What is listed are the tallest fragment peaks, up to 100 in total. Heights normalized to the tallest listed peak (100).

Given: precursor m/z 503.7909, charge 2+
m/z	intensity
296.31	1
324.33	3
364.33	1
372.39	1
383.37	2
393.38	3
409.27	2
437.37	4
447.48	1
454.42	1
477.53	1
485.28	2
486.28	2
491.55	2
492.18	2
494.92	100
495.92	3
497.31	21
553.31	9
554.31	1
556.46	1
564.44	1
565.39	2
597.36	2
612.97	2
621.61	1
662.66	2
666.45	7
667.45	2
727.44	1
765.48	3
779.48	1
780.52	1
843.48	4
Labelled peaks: 393.38: y3 +FVK | 553.31: y4 +C(+57.02) | 666.45: y5 +L | 765.48: y6 +V | 383.37: y6^2 | 324.33: b3-NH3 | 437.37: b4-NH3 | 843.48: b7-NH3 | 494.92: parent-H2O^2 | 554.31: y4 13C | 667.45: y5 13C
Candidate peptides:
1. QLVLC(+57.02)FVK (99%)
Monoisotopic mass: 1005.5681 Da | Precursor mass error: -0.9 ppm | Matched intensity: 71% | Cleavages seen: 4 of 7 | Measured neutral mass: 1005.567 Da | Residues the ladder does not order: Q1-L2, F6-K8

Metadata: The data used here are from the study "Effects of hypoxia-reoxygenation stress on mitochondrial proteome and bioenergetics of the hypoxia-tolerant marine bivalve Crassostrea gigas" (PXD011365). This one is from Magallana gigas. Conditions of this sample: material: gill mitochondria; extract: phosphoprotein-enriched mitochondrial proteins. The digest was prepared with trypsin. Fragment m/z values are accurate only to about 0.5.